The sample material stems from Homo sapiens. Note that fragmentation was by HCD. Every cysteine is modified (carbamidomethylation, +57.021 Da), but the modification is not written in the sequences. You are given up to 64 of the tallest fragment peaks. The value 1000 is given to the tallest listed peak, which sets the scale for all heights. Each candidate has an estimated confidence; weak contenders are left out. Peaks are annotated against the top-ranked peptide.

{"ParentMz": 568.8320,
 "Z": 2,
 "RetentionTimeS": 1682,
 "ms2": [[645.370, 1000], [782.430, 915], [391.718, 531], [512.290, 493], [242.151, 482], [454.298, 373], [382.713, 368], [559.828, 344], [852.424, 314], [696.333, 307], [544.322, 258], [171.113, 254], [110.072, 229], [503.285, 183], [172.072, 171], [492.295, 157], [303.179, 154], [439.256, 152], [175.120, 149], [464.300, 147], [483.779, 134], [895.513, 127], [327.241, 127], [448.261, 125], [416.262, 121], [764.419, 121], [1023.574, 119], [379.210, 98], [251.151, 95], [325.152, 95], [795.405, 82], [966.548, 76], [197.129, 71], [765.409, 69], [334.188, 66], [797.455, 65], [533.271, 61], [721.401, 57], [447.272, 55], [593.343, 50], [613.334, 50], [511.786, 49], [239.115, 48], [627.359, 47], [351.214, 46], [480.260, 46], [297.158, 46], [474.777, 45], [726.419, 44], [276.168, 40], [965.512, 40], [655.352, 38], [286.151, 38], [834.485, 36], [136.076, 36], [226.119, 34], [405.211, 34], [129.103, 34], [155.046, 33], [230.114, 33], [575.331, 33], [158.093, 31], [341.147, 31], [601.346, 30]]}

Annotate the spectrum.
- 175.120: y(1) +R
- 303.179: y(3) +GA
- 416.262: y(4) +I
- 544.322: y(5) +Q
- 645.370: y(6) +T
- 782.430: y(7) +H
- 391.718: y(7)(2+)
- 895.513: y(8) +L
- 448.261: y(8)(2+)
- 966.548: y(9) +A
- 483.779: y(9)(2+)
- 1023.574: y(10) +G
- 512.290: y(10)(2+)
- 171.113: b(2) +IG
- 242.151: b(3) +A
- 492.295: b(5) +LH
- 593.343: b(6) +T
- 721.401: b(7) +Q
- 834.485: b(8) +I
- 158.093: y(1)-NH3
- 286.151: y(3)-NH3
- 627.359: y(6)-H2O
- 764.419: y(7)-H2O
- 765.409: y(7)-NH3
- 382.713: y(7)-H2O(2+)
- 439.256: y(8)-H2O(2+)
- 474.777: y(9)-H2O(2+)
- 503.285: y(10)-H2O(2+)
- 575.331: b(6)-H2O
- 464.300: a(5)
- 559.828: p-H2O(2+)
- 230.114: internal TQ
- 239.115: internal HT
- 251.151: internal LH
- 379.210: internal GALH
- 480.260: internal LHTQ
- 110.072: imm H

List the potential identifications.
IGALHTQIGAR
Est. probability: 99%

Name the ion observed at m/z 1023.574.
m/z 1023.574 is due to y(10), that is, the last 10 residues (GALHTQIGAR), charge 1+.

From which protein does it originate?
Rhophilin-1 (RHPN1, Q8TCX5), residues 220 to 230.

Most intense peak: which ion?
For m/z 645.370, the assignment is y(6): the last 6 residues (TQIGAR), charge 1+.

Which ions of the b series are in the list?
b2, b3, b5, b6, b7 and b8.